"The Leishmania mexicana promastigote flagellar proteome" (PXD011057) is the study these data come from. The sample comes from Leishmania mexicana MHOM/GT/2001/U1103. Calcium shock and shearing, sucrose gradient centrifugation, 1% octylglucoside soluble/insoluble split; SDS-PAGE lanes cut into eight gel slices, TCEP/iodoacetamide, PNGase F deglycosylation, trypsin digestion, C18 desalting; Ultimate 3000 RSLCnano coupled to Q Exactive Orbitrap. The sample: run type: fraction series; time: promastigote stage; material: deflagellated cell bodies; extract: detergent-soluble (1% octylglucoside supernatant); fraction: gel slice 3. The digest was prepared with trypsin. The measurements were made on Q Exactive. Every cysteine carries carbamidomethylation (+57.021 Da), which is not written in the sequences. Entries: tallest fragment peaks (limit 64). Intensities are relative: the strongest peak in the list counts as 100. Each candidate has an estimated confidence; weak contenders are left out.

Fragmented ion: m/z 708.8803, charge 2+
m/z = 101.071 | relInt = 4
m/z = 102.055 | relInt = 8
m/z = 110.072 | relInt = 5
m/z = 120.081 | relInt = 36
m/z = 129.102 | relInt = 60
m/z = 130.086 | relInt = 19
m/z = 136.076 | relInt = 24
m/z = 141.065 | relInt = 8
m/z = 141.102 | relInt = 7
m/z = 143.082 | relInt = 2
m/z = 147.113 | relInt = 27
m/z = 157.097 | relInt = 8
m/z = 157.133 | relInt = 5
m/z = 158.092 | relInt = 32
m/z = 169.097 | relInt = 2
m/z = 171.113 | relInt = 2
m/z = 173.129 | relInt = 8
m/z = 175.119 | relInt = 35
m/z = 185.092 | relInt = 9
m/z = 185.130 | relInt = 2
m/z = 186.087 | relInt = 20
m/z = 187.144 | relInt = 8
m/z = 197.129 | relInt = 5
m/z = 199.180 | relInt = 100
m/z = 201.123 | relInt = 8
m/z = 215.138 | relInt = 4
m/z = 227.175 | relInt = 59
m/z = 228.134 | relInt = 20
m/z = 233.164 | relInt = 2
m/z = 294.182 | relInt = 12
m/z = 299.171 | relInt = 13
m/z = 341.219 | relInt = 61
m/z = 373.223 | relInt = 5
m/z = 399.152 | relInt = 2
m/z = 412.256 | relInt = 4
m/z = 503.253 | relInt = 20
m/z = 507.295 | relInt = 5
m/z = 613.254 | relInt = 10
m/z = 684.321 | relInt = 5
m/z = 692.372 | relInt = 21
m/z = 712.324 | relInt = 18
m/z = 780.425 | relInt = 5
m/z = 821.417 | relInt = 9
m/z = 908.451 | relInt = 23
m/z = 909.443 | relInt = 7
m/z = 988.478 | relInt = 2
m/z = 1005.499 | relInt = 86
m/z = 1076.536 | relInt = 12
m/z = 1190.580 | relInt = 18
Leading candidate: IINAPSEGGANVFK (very high, 99%)
Chemical formula: C63H101N17O20
Calculated mass: 1415.7409 Da
Precursor mass error: +3.6 ppm
Bonds covered: 9 of 13
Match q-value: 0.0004
Species: Leishmania mexicana
Order not shown by the fragments: G8-A10, N11-V12
Matched peaks: y1+ = 147.113 | y2+ = 294.182 | y4+ = 507.295 | y7+ = 692.372 | y8+ = 821.417 | y9+ = 908.451 | y10+ = 1005.499 | y10++ = 503.253 | y11+ = 1076.536 | y12+ = 1190.580 | b2+ = 227.175 | b3+ = 341.219 | b4+ = 412.256 | y1-H2O+ = 129.102 | y1-NH3+ = 130.086 | y10-NH3+ = 988.478 | a2+ = 199.180 | int AP-CO = 141.102 | int PS-CO = 157.097 | int NA-CO = 158.092 | int AP = 169.097 | int PS = 185.092 | int NA = 186.087 | int IN = 228.134 | int INA = 299.171 | imm. E = 102.055 | imm. F = 120.081